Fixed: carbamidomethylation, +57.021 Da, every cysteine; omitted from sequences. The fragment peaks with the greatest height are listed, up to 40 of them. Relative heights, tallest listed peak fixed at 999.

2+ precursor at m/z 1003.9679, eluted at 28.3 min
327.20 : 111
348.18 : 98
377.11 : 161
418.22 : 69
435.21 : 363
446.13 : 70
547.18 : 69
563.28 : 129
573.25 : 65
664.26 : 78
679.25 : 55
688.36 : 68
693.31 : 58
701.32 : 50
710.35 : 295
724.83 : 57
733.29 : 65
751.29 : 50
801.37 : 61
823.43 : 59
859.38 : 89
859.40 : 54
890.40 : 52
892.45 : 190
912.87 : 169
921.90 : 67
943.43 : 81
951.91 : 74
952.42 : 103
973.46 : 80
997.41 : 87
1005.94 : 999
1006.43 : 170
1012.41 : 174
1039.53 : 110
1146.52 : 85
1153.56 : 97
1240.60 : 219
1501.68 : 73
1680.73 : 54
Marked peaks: 327.20 b3; 418.22 y4; 688.36 y7; 1680.73 y15; 890.40 y16²⁺
Suggested sequence: NLVYM(ox)YGDM(ox)LSNVGAAEK
Estimated confidence: about even
Observed mass: 2005.921 Da

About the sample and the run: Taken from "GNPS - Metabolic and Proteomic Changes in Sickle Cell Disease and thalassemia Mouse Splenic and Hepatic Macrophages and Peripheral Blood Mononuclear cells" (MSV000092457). Biological source: Mus musculus. The study asks how macrophage metabolism and proteome are reprogrammed in two mouse models of beta-globin disorders: Berkeley sickle cell mice (Berk-ss) and beta-thalassemia mice (Hbbth3/+). Both are compared with background C57BL6/J mice. Spleen macrophages, liver macrophages and peripheral blood mononuclear cells were profiled by metabolomics and proteomics. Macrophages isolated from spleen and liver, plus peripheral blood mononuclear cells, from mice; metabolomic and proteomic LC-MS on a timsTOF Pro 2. Recorded for this sample: material: spleen macrophages; health: beta-thalassemia; genotype: Hbbth3/+ (heterozygous beta1/beta2 globin deletion). The peptides result from digestion with trypsin. Mass spectrometer used: timsTOF Pro 2.